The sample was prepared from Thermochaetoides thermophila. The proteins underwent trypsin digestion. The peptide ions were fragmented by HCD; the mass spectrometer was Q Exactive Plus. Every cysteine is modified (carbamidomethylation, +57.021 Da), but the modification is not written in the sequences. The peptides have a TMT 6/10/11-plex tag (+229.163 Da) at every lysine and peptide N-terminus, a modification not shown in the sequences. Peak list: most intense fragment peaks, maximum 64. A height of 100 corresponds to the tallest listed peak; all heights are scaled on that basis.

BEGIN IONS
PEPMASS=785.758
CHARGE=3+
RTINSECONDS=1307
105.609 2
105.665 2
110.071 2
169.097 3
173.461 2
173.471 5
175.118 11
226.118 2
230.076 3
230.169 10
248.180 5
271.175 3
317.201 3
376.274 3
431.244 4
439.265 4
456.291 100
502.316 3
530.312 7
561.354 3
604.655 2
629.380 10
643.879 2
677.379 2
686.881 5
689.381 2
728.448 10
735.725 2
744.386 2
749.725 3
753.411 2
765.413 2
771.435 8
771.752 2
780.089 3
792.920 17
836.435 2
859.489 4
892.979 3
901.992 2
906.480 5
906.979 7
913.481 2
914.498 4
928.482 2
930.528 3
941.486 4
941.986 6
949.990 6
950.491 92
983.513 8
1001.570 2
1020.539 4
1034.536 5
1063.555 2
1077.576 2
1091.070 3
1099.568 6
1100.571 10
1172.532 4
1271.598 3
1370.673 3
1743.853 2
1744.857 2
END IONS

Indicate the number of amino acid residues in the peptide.
Residues: 20.

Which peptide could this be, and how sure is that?
SNVVVMAATNRPN[+0.9840]SIDPALR (confidence 0.98)

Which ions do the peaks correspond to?
169.10 = PA internal | 175.12 = y1 | 230.17 = intact tag | 271.18 = y2-NH3 | 317.20 = b1 | 431.24 = b2 | 439.27 = y4-NH3 | 456.29 = y4 | 502.32 = a3 | 530.31 = b3 | 629.38 = b4 | 686.88 = b11 2+ | 728.45 = b5 | 771.44 = y7 | 780.09 = precursor-NH3 3+ | 792.92 = b13 2+ | 836.44 = b14 2+ | 859.49 = b6 | 892.98 = b15 2+ | 913.48 = y17 2+ | 930.53 = b7 | 941.49 = b16-H2O 2+ | 941.99 = b16-NH3 2+ | 950.49 = b16 2+ | 983.51 = y9 | 1001.57 = b8 | 1034.54 = b18 2+ | 1091.07 = b19 2+

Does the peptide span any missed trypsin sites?
None present.

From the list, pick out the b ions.
b1, b2, b3, b4, b5, b6, b7, b8, b11, b13, b14, b15, b16, b18 and b19.

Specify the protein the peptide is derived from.
Putative cell division control protein (CTHT_0027280, G0S6Y2, Chaetomium thermophilum), residues 355 to 374.